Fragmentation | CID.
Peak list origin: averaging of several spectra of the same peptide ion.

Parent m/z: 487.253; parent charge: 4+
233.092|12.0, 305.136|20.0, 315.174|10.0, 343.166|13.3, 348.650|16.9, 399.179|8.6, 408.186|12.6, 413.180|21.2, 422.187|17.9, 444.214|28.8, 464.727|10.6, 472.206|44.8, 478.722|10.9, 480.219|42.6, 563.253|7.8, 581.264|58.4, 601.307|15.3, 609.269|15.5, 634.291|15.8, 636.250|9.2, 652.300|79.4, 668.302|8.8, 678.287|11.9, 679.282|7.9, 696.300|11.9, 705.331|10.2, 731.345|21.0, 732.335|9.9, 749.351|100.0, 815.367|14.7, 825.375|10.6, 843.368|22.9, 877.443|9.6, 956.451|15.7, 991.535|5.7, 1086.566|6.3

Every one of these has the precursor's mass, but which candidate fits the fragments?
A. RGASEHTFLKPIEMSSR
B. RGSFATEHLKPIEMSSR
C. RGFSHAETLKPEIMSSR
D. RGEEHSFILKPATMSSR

Option D, RGEEHSFILKPATMSSR.

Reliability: secure
Annotated peaks: 749.351 = y7; 652.300 = y6; 581.264 = y5; 472.206 = b4; 480.219 = y4; 444.214 = a4; 843.368 = b7; 413.180 = b7-18(2+); 731.345 = y7-18; 305.136 = b5(2+); 422.187 = b7(2+); 348.650 = b6(2+); 634.291 = y6-18; 956.451 = b8; 609.269 = b5; 815.367 = a7; 343.166 = b3; 233.092 = int TM; 678.287 = b6-18; 696.300 = b6; 478.722 = b8(2+); 825.375 = b7-18; 315.174 = a3; 732.335 = y7-17; 877.443 = y8; 668.302 = a6; 679.282 = b6-17; 563.253 = y5-18; 1086.566 = y10-17